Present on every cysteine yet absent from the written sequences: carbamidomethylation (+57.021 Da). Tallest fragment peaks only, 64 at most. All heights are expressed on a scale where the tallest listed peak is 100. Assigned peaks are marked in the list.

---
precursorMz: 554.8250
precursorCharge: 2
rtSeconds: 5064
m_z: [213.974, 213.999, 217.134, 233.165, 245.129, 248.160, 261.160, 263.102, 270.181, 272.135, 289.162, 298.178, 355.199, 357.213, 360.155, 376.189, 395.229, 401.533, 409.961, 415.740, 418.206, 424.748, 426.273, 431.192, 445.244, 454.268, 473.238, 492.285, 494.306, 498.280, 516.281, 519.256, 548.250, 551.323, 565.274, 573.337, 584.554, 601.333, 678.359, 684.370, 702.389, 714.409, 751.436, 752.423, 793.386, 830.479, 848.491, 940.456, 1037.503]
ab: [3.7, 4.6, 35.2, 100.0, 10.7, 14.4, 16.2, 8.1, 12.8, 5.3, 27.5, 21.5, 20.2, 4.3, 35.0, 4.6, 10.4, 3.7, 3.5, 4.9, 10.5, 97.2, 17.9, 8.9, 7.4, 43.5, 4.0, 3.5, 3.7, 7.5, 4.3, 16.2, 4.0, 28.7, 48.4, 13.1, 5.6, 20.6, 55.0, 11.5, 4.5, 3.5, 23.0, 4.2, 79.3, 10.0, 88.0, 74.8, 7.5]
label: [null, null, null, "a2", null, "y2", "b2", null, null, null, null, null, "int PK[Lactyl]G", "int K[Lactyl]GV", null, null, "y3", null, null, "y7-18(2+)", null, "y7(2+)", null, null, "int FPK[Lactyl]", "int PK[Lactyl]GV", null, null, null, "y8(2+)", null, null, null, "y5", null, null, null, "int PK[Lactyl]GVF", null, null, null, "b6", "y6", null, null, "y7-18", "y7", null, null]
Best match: LFPK[Lactyl]GVFTK
How sure: moderate
Also possible: -

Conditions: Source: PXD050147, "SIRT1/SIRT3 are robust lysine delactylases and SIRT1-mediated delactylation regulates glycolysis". Material from Homo sapiens was analysed. enzyme=trypsin. Fragmentation was carried out by HCD, with Q Exactive HF as the instrument.